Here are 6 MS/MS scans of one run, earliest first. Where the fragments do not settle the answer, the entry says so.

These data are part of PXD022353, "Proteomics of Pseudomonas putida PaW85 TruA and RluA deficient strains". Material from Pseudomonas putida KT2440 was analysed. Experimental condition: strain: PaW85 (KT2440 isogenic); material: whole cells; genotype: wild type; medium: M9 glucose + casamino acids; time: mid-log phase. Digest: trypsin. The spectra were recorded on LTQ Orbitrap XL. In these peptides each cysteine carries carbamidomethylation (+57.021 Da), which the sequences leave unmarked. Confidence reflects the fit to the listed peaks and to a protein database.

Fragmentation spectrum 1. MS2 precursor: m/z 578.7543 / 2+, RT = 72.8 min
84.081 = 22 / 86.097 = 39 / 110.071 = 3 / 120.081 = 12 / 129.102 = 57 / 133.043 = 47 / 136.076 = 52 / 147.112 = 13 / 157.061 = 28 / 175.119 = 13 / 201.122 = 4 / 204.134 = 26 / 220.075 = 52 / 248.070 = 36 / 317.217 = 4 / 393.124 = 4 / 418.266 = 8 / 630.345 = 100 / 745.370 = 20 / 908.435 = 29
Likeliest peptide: CSYDPDTLGK selected as M+1
Match confidence: almost certain, 99%
Alternative assignments: nothing close
Share of listed intensity explained: 89%; Cleavages seen: 7 of 9; From protein: Glutamine--tRNA ligase (glnS, Q88IU5); Position in protein: 449-458
Matched peaks: {"imm(K-NH3)": 84.081, "imm(L/I)": 86.097, "y1-H2O+": 129.102, "a1+": 133.043, "imm(Y)": 136.076, "y1+": 147.112, "y2+": 204.134, "a2+": 220.075, "b2+": 248.070, "y3+": 317.217, "b3-H2O+": 393.124, "y4+": 418.266, "y6+": 630.345, "y7+": 745.370, "y8+": 908.435}

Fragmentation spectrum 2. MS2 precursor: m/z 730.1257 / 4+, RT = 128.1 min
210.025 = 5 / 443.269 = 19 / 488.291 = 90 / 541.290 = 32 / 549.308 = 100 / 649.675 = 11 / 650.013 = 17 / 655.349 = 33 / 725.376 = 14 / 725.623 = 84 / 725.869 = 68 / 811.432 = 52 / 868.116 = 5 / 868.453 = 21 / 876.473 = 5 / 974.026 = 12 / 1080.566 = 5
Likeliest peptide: QWLSDKPDPVEPSKPDPDIARLEQR selected as M+1
Match confidence: highly likely, 90%
Alternative assignments: nothing close
Share of listed intensity explained: 83%; Cleavages seen: 6 of 24; From protein: Probable chromosome-partitioning protein ParB (parB, P0A151); Position in protein: 227-251
Matched peaks: {"y7++": 443.269, "y14+++": 541.290, "y9++": 549.308, "y17+++": 649.675, "y17+++ isotope": 650.013, "y11++": 655.349, "parent-H2O++++": 725.376, "parent-NH3++++": 725.623, "parent-NH3++++ isotope": 725.869, "y14++": 811.432, "y23+++": 868.116, "y23+++ isotope": 868.453, "y17++": 974.026, "y9-NH3+": 1080.566}

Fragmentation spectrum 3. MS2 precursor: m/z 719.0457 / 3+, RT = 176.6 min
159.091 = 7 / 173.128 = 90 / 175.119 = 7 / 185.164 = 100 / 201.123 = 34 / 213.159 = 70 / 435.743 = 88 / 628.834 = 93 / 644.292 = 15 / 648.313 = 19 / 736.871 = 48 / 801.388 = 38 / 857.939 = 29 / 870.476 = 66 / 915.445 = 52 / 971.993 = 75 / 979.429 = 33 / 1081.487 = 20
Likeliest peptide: LVIDLETN[Deamidated]GTLDPEEAIRR
Match confidence: highly likely, 90%
Alternative assignments: nothing close
Share of listed intensity explained: 75%; Cleavages seen: 8 of 18; From protein: DNA-directed RNA polymerase subunit alpha (rpoA, Q88QL1); Position in protein: 200-218
Matched peaks: {"y1+": 175.119, "a2+": 185.164, "b2+": 213.159, "y7++": 435.743, "y11++": 628.834, "y13++": 736.871, "y14++": 801.388, "y15++": 857.939, "y7+": 870.476, "y16++": 915.445, "y17++": 971.993}

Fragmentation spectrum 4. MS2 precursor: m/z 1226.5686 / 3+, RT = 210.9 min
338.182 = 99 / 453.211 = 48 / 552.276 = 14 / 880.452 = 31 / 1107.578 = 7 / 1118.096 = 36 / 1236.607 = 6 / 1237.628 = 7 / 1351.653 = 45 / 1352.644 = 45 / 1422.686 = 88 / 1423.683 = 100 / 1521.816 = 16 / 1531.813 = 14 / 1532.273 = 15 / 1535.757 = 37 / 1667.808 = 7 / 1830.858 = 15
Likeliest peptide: EKFIENGGPNGGDGGDGGSVYM[Oxidation]VADENLNTLVDYR selected as M+2
Match confidence: less likely, 30%
Alternative assignments: EKFIEN[Deamidated]GGPNGGDGGDGGSVYM[Oxidation]VADENLNTLVDYR selected as M+1 (less likely, 15%); EKFIENGGPN[Deamidated]GGDGGDGGSVYM[Oxidation]VADENLNTLVDYR selected as M+1 (less likely, 15%); anything else (about even, 40%)
A deamidated peptide is hard to tell from a heavier isotope of the unmodified one.
Matched peaks, assuming the first: {"y2+": 338.182, "y3+": 453.211, "y4+": 552.276, "y7+": 880.452, "y9+": 1107.578, "y11+": 1351.653, "y12+": 1422.686, "y12+ isotope": 1423.683}

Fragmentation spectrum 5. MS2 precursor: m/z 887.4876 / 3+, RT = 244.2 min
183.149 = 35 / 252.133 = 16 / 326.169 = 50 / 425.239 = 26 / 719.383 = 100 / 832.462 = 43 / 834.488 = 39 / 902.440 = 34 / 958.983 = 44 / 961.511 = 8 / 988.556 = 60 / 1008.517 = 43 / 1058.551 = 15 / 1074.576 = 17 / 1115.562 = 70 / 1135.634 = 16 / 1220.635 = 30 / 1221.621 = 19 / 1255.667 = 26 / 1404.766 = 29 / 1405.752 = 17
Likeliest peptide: DLHQITIGTIYPATFGVLPNFVSR selected as M+1
Match confidence: about even, 60%
Alternative assignments: anything else (about even, 40%)
Matched peaks: {"y6+": 719.383, "y7+": 832.462, "b9-H2O+": 961.511, "y9+": 988.556, "y10+": 1135.634, "b11+": 1255.667, "y13+": 1404.766, "b13-H2O+": 1405.752}

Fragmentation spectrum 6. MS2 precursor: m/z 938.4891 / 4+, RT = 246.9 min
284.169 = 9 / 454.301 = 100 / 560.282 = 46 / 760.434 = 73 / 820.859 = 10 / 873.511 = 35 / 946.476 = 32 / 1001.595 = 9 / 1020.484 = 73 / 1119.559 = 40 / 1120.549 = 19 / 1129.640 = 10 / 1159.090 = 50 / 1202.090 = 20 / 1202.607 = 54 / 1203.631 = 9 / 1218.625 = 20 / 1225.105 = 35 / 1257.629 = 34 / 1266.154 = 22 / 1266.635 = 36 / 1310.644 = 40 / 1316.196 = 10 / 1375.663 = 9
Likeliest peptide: RMQIEFSQVVQGETDRLGLEMTAQQIYSLLHK selected as M+2
Match confidence: highly likely, 85%
Alternative assignments: anything else (less likely, 15%)
Share of listed intensity explained: 63%; Cleavages seen: 9 of 31; From protein: 2-isopropylmalate synthase (leuA, Q88P28); Position in protein: 403-434
Matched peaks: {"y2+": 284.169, "b9++": 560.282, "y6+": 760.434, "y7+": 873.511, "y8+": 1001.595, "b8+": 1020.484, "b9+": 1119.559, "y9+": 1129.640, "b20++": 1159.090, "b10+": 1218.625, "y22-NH3++": 1257.629, "y22++": 1266.154, "b22-NH3++": 1266.635, "b23++": 1310.644}